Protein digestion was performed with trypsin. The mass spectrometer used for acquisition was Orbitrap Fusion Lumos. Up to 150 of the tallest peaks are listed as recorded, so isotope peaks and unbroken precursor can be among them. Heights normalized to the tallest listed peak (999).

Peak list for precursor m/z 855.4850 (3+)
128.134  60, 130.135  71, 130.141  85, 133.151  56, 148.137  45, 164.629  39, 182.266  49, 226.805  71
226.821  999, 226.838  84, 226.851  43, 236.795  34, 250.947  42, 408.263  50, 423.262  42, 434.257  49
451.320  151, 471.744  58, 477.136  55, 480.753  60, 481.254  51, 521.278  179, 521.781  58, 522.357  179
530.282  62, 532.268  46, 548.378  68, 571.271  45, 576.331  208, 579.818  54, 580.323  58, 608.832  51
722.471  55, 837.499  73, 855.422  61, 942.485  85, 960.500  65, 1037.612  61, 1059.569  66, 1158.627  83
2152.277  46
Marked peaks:
y1 +K[TMTpro]: 451.320
y2 +A: 522.357
y4 +SL: 722.471
y5 +D: 837.499
y7 +SI: 1037.612
b1 +[TMTpro]-Q[Deamidated]: 434.257
b3 +AA: 576.331
b7: 960.500
b8 +V: 1059.569
b9 +V: 1158.627
b7-H2O: 942.485
tag reporter: 128.134
tag reporter: 130.135
tag reporter: 130.141
tag reporter: 133.151
Suggested sequence: [TMTpro]-Q[Deamidated]AAPEGTVVGAQISIDSLAK[TMTpro]
P(correct): 99%
Precursor error: -0.9 ppm
Bonds covered: 10 of 19
Protein: Large ribosomal subunit protein uL3 (rplC, Q6MJ15)
Location: 99-118
Protein's organism: Bdellovibrio bacteriovorus
Measured neutral mass: 2563.433 Da
Order taken from the database: P4-T7, G10-I13, S14-I15, S17-L18